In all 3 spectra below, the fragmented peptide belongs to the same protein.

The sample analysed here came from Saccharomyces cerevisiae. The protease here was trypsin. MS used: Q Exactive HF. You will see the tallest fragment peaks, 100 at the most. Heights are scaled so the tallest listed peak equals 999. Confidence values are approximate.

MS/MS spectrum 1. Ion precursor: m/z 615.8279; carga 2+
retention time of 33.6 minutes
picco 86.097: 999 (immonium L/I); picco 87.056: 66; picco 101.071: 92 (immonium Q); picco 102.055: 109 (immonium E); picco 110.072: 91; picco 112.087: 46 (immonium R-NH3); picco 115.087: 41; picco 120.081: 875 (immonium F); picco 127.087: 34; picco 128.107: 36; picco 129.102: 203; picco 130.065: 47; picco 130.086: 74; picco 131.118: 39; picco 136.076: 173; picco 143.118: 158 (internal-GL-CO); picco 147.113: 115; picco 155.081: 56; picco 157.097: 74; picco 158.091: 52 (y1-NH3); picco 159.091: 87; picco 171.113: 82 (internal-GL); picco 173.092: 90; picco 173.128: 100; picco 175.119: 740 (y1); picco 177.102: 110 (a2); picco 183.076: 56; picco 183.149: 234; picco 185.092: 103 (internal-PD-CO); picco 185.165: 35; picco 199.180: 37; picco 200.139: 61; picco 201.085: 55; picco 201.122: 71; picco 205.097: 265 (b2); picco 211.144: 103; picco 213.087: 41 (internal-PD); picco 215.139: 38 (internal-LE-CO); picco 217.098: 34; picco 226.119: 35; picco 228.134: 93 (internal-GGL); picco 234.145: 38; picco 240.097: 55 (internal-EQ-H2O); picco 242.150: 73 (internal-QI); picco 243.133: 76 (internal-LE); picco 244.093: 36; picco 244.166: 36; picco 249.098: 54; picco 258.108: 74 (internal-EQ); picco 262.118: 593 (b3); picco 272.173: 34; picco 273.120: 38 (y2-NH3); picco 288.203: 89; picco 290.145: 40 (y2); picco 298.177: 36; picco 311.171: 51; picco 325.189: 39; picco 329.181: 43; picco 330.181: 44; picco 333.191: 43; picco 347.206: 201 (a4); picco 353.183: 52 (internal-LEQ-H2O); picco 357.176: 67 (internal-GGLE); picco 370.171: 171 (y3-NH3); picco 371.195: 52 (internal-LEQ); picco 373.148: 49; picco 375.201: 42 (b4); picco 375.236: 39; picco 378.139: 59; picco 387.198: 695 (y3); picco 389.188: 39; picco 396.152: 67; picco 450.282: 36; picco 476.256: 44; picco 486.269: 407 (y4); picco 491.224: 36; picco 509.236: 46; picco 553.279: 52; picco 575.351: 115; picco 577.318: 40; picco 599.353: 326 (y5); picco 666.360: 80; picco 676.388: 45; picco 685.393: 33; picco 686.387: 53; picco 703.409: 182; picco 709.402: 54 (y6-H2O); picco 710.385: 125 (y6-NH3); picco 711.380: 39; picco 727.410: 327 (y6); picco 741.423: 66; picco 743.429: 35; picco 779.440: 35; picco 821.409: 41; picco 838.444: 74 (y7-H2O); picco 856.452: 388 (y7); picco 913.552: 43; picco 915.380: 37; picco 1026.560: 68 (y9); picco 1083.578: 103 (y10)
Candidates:
1. FGGLEQIVPDR	firm, 99%

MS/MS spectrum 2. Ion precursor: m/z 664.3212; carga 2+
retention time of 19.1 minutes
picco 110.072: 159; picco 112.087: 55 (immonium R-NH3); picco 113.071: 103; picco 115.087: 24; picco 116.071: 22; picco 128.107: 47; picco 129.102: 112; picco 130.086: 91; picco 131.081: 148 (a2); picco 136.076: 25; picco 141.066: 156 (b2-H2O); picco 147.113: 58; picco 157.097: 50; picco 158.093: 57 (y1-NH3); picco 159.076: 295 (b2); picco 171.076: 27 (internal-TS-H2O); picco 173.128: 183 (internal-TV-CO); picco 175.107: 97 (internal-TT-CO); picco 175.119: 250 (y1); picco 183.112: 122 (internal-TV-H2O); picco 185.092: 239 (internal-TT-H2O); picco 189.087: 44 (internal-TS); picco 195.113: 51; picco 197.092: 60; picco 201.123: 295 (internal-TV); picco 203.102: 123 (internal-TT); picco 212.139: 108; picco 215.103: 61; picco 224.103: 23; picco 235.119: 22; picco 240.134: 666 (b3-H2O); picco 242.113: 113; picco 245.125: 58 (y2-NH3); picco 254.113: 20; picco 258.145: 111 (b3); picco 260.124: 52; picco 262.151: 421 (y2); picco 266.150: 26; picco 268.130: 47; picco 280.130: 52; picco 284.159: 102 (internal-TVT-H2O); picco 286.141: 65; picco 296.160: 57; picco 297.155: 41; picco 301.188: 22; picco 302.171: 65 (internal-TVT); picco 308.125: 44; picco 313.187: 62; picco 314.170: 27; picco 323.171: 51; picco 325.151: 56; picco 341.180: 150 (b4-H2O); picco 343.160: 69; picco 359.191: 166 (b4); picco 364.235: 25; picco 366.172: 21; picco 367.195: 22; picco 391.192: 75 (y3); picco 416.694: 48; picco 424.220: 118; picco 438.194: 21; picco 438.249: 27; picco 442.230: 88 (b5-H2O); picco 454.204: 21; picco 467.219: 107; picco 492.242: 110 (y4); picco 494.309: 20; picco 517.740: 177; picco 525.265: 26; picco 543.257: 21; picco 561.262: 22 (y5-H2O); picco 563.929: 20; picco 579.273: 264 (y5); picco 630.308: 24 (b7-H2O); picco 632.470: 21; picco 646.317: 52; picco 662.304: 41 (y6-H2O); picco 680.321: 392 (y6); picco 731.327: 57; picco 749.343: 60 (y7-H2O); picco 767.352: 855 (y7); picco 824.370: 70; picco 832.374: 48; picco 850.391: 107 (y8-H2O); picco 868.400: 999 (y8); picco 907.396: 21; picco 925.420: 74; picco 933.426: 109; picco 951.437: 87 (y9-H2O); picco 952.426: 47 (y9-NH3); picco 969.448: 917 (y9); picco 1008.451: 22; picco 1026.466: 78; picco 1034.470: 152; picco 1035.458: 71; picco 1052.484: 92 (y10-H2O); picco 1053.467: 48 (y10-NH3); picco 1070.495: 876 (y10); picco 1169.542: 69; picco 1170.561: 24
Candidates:
1. GTVTTTSTSTESR	firm, 99%

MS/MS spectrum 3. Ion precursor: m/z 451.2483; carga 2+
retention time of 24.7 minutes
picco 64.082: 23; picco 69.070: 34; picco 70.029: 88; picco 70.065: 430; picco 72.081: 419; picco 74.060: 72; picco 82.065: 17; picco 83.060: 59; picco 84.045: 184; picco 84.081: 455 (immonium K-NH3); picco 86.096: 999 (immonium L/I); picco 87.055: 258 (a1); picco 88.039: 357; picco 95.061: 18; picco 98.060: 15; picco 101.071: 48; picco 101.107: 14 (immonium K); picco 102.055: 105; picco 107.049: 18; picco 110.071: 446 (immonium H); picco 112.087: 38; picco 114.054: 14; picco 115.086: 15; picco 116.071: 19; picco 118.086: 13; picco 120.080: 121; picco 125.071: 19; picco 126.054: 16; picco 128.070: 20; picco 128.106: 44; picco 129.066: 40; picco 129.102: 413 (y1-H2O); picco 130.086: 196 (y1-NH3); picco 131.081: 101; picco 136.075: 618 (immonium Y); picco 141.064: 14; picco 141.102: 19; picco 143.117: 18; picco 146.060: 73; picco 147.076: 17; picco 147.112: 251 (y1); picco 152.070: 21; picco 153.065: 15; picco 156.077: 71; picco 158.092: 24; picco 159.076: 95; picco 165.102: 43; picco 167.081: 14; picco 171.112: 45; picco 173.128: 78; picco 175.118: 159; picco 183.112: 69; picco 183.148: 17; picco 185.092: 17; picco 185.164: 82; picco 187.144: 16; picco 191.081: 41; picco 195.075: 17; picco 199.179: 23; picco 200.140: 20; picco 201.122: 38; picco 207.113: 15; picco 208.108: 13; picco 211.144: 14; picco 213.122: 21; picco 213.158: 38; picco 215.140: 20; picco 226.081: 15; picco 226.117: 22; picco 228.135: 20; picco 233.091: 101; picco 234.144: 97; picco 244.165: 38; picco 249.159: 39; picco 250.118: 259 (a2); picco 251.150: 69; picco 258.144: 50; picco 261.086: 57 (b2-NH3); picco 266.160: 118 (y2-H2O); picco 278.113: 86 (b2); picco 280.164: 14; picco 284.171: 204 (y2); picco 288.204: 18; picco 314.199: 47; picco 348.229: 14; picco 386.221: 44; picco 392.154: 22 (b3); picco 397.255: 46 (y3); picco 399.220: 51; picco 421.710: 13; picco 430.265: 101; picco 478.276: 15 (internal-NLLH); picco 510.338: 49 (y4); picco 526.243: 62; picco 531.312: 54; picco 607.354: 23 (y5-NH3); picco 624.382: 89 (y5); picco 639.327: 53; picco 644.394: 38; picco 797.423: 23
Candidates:
1. NYNLLHK	firm, 98%

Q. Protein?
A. Meiotic activator RIM4 (RIM4, P38741).

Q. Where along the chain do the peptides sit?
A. GTVTTTSTSTESR (76-88), FGGLEQIVPDR (196-206), NYNLLHK (261-267).

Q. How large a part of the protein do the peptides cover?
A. Covered: 31 of 713 residues = 4%.